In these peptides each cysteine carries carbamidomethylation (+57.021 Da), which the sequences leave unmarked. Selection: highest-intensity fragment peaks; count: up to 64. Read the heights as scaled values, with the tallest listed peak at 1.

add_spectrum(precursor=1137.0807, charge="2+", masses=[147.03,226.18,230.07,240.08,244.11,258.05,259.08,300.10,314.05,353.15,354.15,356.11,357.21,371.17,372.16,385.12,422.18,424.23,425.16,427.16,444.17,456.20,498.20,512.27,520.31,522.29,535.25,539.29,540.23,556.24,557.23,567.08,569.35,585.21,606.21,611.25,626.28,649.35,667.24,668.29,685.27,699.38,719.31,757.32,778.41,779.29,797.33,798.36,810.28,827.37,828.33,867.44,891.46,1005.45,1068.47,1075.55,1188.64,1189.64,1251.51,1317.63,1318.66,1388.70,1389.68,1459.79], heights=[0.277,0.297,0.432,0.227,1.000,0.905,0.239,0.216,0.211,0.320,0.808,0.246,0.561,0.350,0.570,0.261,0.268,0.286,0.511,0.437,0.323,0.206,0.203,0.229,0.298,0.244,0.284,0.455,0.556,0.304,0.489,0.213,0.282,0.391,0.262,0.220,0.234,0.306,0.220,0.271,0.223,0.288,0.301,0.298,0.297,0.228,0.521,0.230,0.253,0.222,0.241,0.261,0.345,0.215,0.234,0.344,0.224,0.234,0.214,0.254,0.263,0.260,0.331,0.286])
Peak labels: 147.03 y1 +K; 244.11 y2 +P; 357.21 y3 +L; 520.31 y4 +Y; 649.35 y5 +E; 778.41 y6 +E; 891.46 y7 +I; 1075.55 y9 +AI; 1188.64 y10 +L; 1317.63 y11 +E; 1388.70 y12 +A; 1459.79 y13 +A; 258.05 b2 +QE; 371.17 b3 +L; 557.23 b5 +AD; 685.27 b6 +Q; 226.18 y2-18; 240.08 b2-18; 353.15 b3-18; 354.15 b3-17; 424.23 b4-18; 425.16 b4-17; 539.29 b5-18; 540.23 b5-17; 667.24 b6-18; 668.29 b6-17; 797.33 b7-17; 867.44 b8-18; 1068.47 b10-17; 1251.51 b12-18; 230.07 a2; 798.36 b7-17 iso1; 1318.66 y11 iso1
Best hit: QELADQEAAELAIIEEYLPK - 0.99
PTMs: none
Monoisotopic mass: 2272.1475 Da
Precursor mass error: -0.3 ppm
Share of listed intensity explained: 60%
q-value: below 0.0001
Protein match: GatB/Yqey (Tery_0596, Q118N4)
Location: 77-96
Organism: Trichodesmium erythraeum
Observed mass: 2272.147 Da
Order not fixed by the main ion series: Q1-E2, A4-D5, A12-I13

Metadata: This one is from Trichodesmium erythraeum IMS101. Enzymatic digestion was performed using trypsin. MS used: Orbitrap Fusion. Fragment m/z values are accurate only to about 0.5.